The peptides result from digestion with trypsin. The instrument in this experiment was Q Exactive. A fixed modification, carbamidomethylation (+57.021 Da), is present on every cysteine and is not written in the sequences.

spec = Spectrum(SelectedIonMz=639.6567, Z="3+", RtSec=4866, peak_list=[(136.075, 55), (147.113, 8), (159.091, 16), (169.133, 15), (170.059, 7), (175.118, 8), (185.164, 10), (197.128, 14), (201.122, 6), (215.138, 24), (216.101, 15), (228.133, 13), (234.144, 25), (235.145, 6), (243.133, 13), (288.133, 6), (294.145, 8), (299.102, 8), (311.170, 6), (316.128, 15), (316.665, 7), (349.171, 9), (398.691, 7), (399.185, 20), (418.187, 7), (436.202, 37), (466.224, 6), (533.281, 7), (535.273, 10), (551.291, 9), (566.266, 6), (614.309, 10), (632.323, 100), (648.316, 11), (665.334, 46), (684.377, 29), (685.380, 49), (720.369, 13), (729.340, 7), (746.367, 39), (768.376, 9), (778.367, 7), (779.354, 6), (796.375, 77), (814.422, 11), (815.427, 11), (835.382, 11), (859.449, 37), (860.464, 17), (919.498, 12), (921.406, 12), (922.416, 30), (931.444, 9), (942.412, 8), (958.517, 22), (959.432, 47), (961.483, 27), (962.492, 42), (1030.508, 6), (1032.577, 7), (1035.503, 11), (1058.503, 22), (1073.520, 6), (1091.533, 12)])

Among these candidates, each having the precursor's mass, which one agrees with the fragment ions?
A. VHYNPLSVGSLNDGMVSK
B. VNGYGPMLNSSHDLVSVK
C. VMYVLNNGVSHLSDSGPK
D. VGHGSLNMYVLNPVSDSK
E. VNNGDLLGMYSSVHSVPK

D: VGHGSLNMYVLNPVSDSK. Counting the matched b and y ions gives 2 for A, 2 for B, 2 for C, 16 for D and 1 for E.

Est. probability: 99%
Marked peaks: 147.113 y1; 234.144 y2; 349.171 y3; 436.202 y4; 535.273 y5; 632.323 y6; 316.665 y6^2+; 746.367 y7; 859.449 y8; 958.517 y9; 551.291 b6; 665.334 b7; 796.375 b8; 398.691 b8^2+; 959.432 b9; 1058.503 b10; 614.309 y6-H2O; 729.340 y7-NH3; 533.281 b6-H2O; 778.367 b8-H2O; 779.354 b8-NH3; 942.412 b9-NH3; 768.376 a8; 931.444 a9; 1030.508 a10; 169.133 internal PV-CO; 197.128 internal PV; 201.122 internal SL; 228.133 internal LN; 311.170 internal NPV; 399.185 internal PVSD; 136.075 immonium Y; 235.145 y2 isotope